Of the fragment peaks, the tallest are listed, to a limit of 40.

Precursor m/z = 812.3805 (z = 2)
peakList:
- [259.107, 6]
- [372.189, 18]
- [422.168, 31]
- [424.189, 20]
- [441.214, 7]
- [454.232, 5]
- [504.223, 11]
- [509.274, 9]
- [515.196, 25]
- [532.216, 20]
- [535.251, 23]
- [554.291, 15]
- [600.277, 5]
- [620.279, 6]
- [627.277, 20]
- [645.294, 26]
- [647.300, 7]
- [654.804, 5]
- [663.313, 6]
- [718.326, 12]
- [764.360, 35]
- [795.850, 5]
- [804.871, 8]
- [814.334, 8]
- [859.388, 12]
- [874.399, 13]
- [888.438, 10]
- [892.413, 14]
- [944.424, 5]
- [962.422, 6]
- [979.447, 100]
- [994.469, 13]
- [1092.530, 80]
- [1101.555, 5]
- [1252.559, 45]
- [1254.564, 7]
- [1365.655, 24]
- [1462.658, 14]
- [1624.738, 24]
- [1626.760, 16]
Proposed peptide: GSNLC[Carbamidomethyl]ISQTQLC[Carbamidomethyl]DK
Probability: 99%
Also possible: nothing close
Share of listed intensity explained: 70% | Backbone bonds with an ion: 9 of 13 | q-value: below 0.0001 | Neutral mass: 1622.746 Da
Identified fragments:
422.17 y3 +C[Carbamidomethyl]DK
535.25 y4 +L
663.31 y5 +Q
764.36 y6 +T
892.41 y7 +Q
979.45 y8 +S
1092.53 y9 +I
1252.56 y10 +C[Carbamidomethyl]
1365.66 y11 +L
259.11 b3 +GSN
372.19 b4 +L
532.22 b5 +C[Carbamidomethyl]
645.29 b6 +I
874.40 y7-H2O
962.42 y8-NH3
1462.66 y12-NH3
515.20 b5-NH3
944.42 b9-NH3
504.22 a5

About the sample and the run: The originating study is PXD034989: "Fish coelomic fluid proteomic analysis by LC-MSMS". Cleavage enzyme: trypsin. Spectra were acquired on timsTOF Pro.